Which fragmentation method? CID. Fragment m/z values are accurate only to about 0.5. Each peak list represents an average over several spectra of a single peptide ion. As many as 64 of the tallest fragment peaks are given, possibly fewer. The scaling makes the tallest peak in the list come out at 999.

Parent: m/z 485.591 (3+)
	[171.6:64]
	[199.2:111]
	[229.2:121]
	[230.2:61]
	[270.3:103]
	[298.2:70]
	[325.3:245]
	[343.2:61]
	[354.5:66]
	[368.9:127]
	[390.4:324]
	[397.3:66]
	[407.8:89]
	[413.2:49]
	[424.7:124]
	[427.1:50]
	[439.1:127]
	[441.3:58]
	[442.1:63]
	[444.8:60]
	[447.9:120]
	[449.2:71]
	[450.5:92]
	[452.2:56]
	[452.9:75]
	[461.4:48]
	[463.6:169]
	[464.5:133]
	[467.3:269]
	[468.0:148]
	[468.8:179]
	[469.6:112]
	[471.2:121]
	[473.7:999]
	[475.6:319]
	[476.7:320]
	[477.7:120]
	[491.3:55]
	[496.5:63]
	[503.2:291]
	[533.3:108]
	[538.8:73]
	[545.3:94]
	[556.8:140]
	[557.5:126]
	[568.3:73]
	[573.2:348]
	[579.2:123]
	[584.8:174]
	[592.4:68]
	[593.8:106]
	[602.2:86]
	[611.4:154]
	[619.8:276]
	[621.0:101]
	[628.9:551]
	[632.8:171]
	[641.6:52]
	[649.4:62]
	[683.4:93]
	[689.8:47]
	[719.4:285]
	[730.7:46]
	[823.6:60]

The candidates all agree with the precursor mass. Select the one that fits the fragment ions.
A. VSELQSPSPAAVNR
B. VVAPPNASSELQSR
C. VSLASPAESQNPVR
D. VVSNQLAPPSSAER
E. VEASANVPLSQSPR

The answer is VVAPPNASSELQSR, option B. For the b and y ions, the match counts are 2 for A, 12 for B, 1 for C, 6 for D and 2 for E.

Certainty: near certain, 99%
Peak labels: 199.2 (b2+); 270.3 (b3+); 325.3 (b7++); 368.9 (b8++); 390.4 (y3+); 468.0 (b10-H2O++); 476.7 (b10++); 496.5 (y9++); 533.3 (b11++); 628.9 (y12++); 649.4 (b7+); 719.4 (y6+); 823.6 (b9+)